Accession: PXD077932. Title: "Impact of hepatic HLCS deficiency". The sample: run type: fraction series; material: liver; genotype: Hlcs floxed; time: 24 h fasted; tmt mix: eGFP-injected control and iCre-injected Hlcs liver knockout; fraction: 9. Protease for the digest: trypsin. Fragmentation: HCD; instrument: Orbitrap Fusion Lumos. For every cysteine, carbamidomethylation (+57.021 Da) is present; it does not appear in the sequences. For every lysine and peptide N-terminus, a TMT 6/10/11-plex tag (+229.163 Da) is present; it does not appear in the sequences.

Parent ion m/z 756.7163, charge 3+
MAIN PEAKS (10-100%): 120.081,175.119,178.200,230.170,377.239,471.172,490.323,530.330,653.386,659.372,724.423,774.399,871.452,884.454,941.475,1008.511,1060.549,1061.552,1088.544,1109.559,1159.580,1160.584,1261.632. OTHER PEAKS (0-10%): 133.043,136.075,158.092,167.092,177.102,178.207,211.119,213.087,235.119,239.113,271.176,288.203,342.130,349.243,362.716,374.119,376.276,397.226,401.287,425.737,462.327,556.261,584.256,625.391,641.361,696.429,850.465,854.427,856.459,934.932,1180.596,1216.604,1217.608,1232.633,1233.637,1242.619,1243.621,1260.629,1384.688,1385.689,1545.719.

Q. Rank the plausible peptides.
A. FLYACGFATHPDEELLR
Chance of being right: 99%

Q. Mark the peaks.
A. y(1) = 175.119, y(2) = 288.203, y(3) = 401.287, y(4) = 530.330, y(5) = 659.372, y(6) = 774.399, y(7) = 871.452, y(8) = 1008.511, y(9) = 1109.559, y(10) = 1180.596, y(12) = 1384.688, b(1) = 377.239, b(2) = 490.323, b(3) = 653.386, b(4) = 724.423, b(5) = 884.454, b(6) = 941.475, b(7) = 1088.544, b(8) = 1159.580, b(9) = 1260.629, y(1)-NH3 = 158.092, y(2)-NH3 = 271.176, y(5)-H2O = 641.361, y(7)-NH3 = 854.427, b(9)-H2O = 1242.619, a(1) = 349.243, a(2) = 462.327, a(3) = 625.391, a(4) = 696.429, a(5) = 856.459, a(7) = 1060.549, a(9) = 1232.633, internal TH-CO = 211.119, internal PD = 213.087, internal HP = 235.119, internal TH = 239.113, internal PDE = 342.130, internal DEE = 374.119, internal PDEE = 471.172, internal PDEEL = 584.256, F immonium = 120.081, C(cam) immonium = 133.043, Y immonium = 136.075, tag ion = 230.170, a(7) M+1 = 1061.552, b(8) M+1 = 1160.584, a(9) M+1 = 1233.637, b(9) M+1 = 1261.632, y(12) M+1 = 1385.689